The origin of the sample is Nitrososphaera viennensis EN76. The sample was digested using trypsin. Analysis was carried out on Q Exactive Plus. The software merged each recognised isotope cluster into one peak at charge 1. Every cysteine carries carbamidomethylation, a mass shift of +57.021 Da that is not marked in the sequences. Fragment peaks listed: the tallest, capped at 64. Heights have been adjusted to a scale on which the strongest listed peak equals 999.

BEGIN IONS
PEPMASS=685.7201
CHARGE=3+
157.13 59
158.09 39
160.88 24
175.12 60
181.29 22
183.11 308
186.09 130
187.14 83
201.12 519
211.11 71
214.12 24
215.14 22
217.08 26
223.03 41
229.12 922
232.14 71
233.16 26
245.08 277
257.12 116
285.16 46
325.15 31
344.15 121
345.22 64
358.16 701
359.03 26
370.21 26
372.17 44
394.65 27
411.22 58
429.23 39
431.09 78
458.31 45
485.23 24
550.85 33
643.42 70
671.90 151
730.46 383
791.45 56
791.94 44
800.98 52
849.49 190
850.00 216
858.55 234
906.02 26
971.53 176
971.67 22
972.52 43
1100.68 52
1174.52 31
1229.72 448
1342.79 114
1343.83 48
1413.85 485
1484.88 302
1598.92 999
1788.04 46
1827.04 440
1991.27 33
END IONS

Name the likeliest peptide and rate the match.
LDEVNAALEELKSGKIIGR
Confidence: high, 99%

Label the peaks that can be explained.
158.09 [y1-NH3+], 175.12 [y1+], 186.09 [internal NA], 201.12 [a2+], 211.11 [b2-H2O+], 214.12 [internal VN], 217.08 [internal DE-CO], 229.12 [b2+], 232.14 [y2+], 245.08 [internal DE], 257.12 [internal NAA], 285.16 [internal VNA], 344.15 [internal DEV], 345.22 [y3+], 358.16 [b3+], 370.21 [internal NAAL], 372.17 [internal LEE], 458.31 [y4+], 550.85 [y10++], 643.42 [y6+], 671.90 [y12++], 730.46 [y7+], 791.45 [y15-NH3++], 849.49 [y16++], 850.00 [y16++ iso1], 858.55 [y8+], 971.53 [y18++], 1100.68 [y10+], 1229.72 [y11+], 1342.79 [y12+], 1413.85 [y13+], 1484.88 [y14+], 1598.92 [y15+], 1827.04 [y17+]

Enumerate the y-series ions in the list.
y1, y2, y3, y4, y6, y7, y8, y10, y11, y12, y13, y14, y15, y16, y17 and y18.

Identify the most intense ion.
The signal at m/z 1598.92 corresponds to y15+, namely the last 15 residues (NAALEELKSGKIIGR), charge 1+.

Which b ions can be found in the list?
b2 and b3.

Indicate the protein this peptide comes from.
NAD-dependent alcohol dehydrogenase (adh2, A0A060HK42), residues 330 to 348.